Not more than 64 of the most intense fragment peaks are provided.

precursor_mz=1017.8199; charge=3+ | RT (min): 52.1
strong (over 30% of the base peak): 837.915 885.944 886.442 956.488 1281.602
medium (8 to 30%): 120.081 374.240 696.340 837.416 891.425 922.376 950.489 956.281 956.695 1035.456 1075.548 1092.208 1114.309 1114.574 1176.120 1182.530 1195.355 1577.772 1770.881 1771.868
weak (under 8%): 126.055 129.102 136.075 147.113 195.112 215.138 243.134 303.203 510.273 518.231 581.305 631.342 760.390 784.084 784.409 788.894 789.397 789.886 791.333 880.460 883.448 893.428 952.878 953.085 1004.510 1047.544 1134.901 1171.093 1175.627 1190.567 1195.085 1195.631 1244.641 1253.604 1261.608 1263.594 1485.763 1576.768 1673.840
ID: KATDCNASMIFVPPPFAADAIMEAADAGVK
Probability correct: 90%
Runners-up: none
Chemical formula: C134H211N33O42S3 | Precursor mass error: -5.7 ppm | Backbone bonds with an ion: 17 of 29 | Species: Akkermansia muciniphila | Neutral mass: 3050.438 Da
Interpreted peaks: 147.113 y1, 303.203 y3, 374.240 y4, 631.342 y7, 760.390 y8, 891.425 y9, 1004.510 y10, 1075.548 y11, 1190.567 y12, 1261.608 y13, 1576.768 y16, 788.894 y16(2+), 1673.840 y17, 837.416 y17(2+), 1770.881 y18, 885.944 y18(2+), 791.333 b8, 922.376 b9, 1035.456 b10, 518.231 b10(2+), 1182.530 b11, 1281.602 b12, 129.102 y1-H2O, 1263.594 b12-H2O, 1253.604 a12, 195.112 PP internal, 510.273 PPPFA internal, 120.081 F immonium, 789.397 y16(2+) iso1, 837.915 y17(2+) iso1, 886.442 y18(2+) iso1, 1577.772 y16 iso1

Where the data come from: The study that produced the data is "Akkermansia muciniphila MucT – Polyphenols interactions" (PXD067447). The sample was taken from Akkermansia muciniphila ATCC BAA-835. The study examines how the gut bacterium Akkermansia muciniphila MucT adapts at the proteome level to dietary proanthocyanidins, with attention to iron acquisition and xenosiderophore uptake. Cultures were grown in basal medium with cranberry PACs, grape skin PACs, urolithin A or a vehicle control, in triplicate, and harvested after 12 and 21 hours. Sample conditions: strain: MucT (ATCC BAA-835); material: cells; medium: basal medium; treatment: vehicle control; time: 12 h. Digestion enzyme: trypsin. MS instrument: Orbitrap Exploris 480 | fragmentation: HCD.